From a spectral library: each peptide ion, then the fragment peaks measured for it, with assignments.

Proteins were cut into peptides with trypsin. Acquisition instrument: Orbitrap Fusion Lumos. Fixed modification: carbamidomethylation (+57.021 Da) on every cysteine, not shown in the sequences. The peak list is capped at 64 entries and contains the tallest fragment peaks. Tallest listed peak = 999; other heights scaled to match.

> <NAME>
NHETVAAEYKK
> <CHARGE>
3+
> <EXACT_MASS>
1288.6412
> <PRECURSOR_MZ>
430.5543
         No.         mass       Height          Ion
           1      102.055           78   immonium E
           2      110.071          195   immonium H
           3      112.087           29
           4      115.086           49 internal-AA-CO
           5      129.102          650       y1-H2O
           6      130.086           78       y1-NH3
           7      131.081           38
           8      136.076          330   immonium Y
           9      143.081           62  internal-AA
          10      147.113           91           y1
          11      157.109           27
          12      173.091           33 internal-AE-CO
          13      175.118          165
          14      178.193           46
          15      201.086           58  internal-AE
          16      227.606           36
          17      231.096           29  internal-ET
          18      235.082          109       b2-NH3
          19      241.111           37
          20      252.108          310           b2
          21      255.145           54
          22      257.196           55       y2-H2O
          23      267.109           38  internal-HE
          24      268.134           32
          25      272.124          104 internal-AAE
          26      275.157           35     y4-H2O^2
          27      275.208          172           y2
          28      292.164          271  internal-YK
          29      319.679          102         y5^2
          30      359.242           29
          31      363.145           26
          32      381.151          223           b3
          33      387.204           28
          34      396.151           69
          35      401.196           31
          36      421.211           33
          37      421.719           36
          38      422.210           94
          39      438.173           33
          40      438.270          224           y3
          41      447.159          116
          42      464.186          208       b4-H2O
          43      465.175          137       b4-NH3
          44      482.198          598           b4
          45      535.267           31
          46      537.239           32
          47      546.232           41
          48      547.221           33
          49      549.302           81       y4-H2O
          50      563.255          267       b5-H2O
          51      567.312          193           y4
          52      581.268          190           b5
          53      607.283          112
          54      634.296           28       b6-H2O
          55      635.272           41       b6-NH3
          56      638.349          363           y5
          57      652.301          117           b6
          58      686.322           94
          59      704.335           94
          60      709.385          292           y6
          61      779.404           27
          62      815.407           67
          63      853.026           26
          64      860.446          999
Reliability: firm

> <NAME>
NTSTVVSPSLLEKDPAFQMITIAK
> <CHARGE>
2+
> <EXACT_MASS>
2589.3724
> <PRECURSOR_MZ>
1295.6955
         No.         mass       Height          Ion
           1      129.102           82       y1-H2O
           2      147.112           74           y1
           3      171.076           68
           4      188.102          123           a2
           5      201.123           61       y2-NH3
           6      216.098          513           b2
           7      218.150          223           y2
           8      254.113           82 internal-SPS-H2O
           9      270.144          180 internal-STV-H2O
          10      272.124           75 internal-SPS
          11      280.164           70 internal-PSL-H2O
          12      285.118          129       b3-H2O
          13      286.175           60 internal-VVS
          14      288.154           62 internal-STV
          15      298.176           90 internal-PSL
          16      315.165          151
          17      331.234          110           y3
          18      367.198           56
          19      368.156          305
          20      371.192           66 internal-VSPS
          21      386.166          825       b4-H2O
          22      404.179          194           b4
          23      432.281          357           y4
          24      440.214           93
          25      444.223           97 internal-PAFQ
          26      457.241           70
          27      467.218          328
          28      475.251           78           a5
          29      485.235          842       b5-H2O
          30      498.290           76
          31      503.246          178           b5
          32      540.297           82
          33      545.366          129           y5
          34      566.286           60
          35      575.262          186 internal-PAFQM
          36      584.298          216       b6-H2O
          37      602.315           84           b6
          38      627.330           55
          39      653.320          120
          40      671.342           72       b7-H2O
          41      672.324           92       b7-NH3
          42      676.406           69           y6
          43      688.344          258 internal-PAFQMI
          44      690.295           59
          45      771.386           82
          46      772.385           90
          47      783.425          222
          48      804.462           88           y7
          49      870.456          202
          50      884.467          128
          51      951.515          238
          52      969.522           85
          53     1098.577          122
          54     1119.620          999          y10
          55     1226.649           59
          56     1234.659          115          y11
          57     1235.633          124
          58     1313.675           55
          59     1357.687           92
          60     1362.748          121          y12
          61     1471.752          219          b14
          62     1491.776          141          y13
          63     1903.020          135
          64     1989.054          104          y18
Reliability: firm